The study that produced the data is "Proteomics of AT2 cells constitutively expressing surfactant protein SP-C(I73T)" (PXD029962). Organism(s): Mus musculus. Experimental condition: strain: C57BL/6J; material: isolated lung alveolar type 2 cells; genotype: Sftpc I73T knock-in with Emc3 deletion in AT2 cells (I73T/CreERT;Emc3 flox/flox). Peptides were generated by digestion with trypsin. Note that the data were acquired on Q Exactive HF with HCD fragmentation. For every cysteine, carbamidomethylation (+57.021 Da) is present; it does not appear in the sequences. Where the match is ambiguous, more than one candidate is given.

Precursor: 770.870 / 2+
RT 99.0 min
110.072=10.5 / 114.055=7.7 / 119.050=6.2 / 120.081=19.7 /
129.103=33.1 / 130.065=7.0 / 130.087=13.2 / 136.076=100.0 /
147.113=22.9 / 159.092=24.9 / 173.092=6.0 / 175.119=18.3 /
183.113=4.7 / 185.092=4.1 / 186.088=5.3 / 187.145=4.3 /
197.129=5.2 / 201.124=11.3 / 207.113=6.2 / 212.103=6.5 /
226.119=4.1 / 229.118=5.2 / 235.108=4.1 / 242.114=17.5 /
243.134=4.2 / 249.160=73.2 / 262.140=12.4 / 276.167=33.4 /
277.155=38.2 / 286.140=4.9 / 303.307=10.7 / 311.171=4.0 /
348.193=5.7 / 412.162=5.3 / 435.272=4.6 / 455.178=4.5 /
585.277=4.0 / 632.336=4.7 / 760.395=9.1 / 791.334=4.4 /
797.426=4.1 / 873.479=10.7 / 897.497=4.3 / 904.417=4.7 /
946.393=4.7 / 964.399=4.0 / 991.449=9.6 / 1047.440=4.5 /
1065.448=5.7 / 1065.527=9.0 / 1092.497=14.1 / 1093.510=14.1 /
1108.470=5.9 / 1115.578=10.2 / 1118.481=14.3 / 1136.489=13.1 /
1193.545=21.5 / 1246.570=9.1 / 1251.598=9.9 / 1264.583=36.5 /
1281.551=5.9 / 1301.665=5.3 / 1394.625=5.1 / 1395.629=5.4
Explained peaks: nothing assigned
Peptide candidates: unassigned
Neutral mass: 1539.725 Da